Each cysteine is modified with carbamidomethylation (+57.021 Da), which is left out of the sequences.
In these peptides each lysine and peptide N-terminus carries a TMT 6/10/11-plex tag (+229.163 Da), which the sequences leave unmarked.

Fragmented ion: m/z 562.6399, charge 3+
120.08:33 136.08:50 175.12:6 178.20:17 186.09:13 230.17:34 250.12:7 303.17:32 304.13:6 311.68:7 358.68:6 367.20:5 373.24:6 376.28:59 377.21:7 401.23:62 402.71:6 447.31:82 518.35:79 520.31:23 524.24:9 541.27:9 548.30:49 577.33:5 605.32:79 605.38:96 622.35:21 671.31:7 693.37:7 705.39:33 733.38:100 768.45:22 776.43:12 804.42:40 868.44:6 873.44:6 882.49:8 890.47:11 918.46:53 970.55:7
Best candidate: GNFGQANYSAAK (almost certain, 99%)
Elemental formula: C69[13C]8H118N18[15N]2O22
Monoisotopic mass: 1684.8939 Da
Bonds covered: 10 of 11
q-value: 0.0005
Organism: Mus musculus
Peak identities: immonium F (120.08), immonium Y (136.08), GQ internal (186.09), cleaved tag (230.17), a2+ (373.24), y1+ (376.28), b2+ (401.23), y2+ (447.31), y3+ (518.35), a3+ (520.31), b3+ (548.30), a4+ (577.33), b4+ (605.32), y4+ (605.38), a5+ (705.39), b5+ (733.38), y5+ (768.45), a6+ (776.43), b6+ (804.42), y6+ (882.49), a7+ (890.47), b7+ (918.46)

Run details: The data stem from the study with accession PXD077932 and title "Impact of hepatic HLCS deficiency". The sample comes from Mus musculus. Sample details: run type: fraction series; material: liver; genotype: Hlcs floxed; time: 24 h fasted; tmt mix: eGFP-injected control and iCre-injected Hlcs liver knockout; fraction: 5. The sample was digested using trypsin. How were the spectra acquired? On Orbitrap Fusion Lumos, using HCD.